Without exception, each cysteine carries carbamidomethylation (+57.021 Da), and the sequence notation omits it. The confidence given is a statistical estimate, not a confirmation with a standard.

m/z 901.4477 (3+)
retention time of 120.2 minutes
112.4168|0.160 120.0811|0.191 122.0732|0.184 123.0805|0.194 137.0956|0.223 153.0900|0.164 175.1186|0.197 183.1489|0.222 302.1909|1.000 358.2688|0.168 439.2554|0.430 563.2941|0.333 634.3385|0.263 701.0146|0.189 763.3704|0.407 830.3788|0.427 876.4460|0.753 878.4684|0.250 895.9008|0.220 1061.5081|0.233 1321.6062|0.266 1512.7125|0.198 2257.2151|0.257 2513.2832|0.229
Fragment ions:
y1 175.12
int(EVPI) 439.26
y5 563.29
y6 634.34
y7 763.37
b8 830.38
y8 876.45
b20-H2O^2 1061.51
y12 1321.61
Shortlist:
- ATEGKDEVPILDLMENAIEAGPAYR (90%)
Chemical formula: C117H188N30O41S | Monoisotopic mass: 2701.3269 Da | Mass error: -2.1 ppm | Share of listed intensity explained: 46% | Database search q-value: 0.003 | Protein: Superoxide dismutase (PTTT1_LOCUS13902, A0A8J9S3M0) | Species: Phaeodactylum tricornutum

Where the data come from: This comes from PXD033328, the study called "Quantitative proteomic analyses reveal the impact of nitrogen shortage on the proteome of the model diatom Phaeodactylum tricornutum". Origin (species): Phaeodactylum tricornutum. Protease for the digest: trypsin. The instrument was Q Exactive HF, and the fragmentation method was HCD.